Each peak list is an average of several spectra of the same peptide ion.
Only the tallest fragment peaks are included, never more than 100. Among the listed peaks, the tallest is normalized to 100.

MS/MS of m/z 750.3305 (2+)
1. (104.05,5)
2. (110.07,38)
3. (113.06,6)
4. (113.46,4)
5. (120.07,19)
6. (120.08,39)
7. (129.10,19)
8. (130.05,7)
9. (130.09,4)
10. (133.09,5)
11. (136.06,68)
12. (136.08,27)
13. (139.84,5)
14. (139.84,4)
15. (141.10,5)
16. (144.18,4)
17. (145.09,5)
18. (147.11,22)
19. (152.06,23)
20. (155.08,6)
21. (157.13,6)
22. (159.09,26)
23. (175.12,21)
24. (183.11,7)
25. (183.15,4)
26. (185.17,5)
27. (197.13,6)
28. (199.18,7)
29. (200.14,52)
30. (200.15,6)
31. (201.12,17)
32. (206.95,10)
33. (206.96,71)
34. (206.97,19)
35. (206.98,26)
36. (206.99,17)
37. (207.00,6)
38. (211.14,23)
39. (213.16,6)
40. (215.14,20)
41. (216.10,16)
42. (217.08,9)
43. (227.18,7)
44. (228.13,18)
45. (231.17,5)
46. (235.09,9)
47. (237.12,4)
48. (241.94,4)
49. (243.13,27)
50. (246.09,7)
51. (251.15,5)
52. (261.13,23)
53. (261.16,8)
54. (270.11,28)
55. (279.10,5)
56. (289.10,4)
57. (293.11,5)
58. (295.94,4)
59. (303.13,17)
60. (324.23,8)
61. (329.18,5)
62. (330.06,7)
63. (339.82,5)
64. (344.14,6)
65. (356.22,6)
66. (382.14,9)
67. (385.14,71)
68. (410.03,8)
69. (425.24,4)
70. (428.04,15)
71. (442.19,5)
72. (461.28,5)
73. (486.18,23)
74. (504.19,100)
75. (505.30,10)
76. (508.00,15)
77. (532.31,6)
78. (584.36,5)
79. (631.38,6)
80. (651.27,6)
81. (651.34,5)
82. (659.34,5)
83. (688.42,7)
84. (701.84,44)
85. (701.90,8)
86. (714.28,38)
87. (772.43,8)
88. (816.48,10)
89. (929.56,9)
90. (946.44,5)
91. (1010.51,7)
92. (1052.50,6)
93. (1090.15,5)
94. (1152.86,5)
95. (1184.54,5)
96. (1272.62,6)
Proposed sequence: ELLSQYDFPGDDT, probability 99%
PTMs: none
Elemental formula: C66H94N14O26
Calculated monoisotopic mass: 1498.6464 Da
Bonds covered: 6 of 12
Stretches of unproven order: E1-L2, S4-D7, P9-D11
Peak assignments: 120.07 (y1); 120.08 (imm. F); 136.08 (imm. Y); 215.14 (a2); 217.08 (y2-18); 235.09 (y2); 243.13 (b2); 270.11 (int. PGD); 329.18 (int. LSQ); 356.22 (b3); 385.14 (int. PGDD); 425.24 (b4-18); 486.18 (y5-18); 504.19 (y5); 651.27 (y6)

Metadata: Source species: Escherichia coli. The data were collected using HCD fragmentation.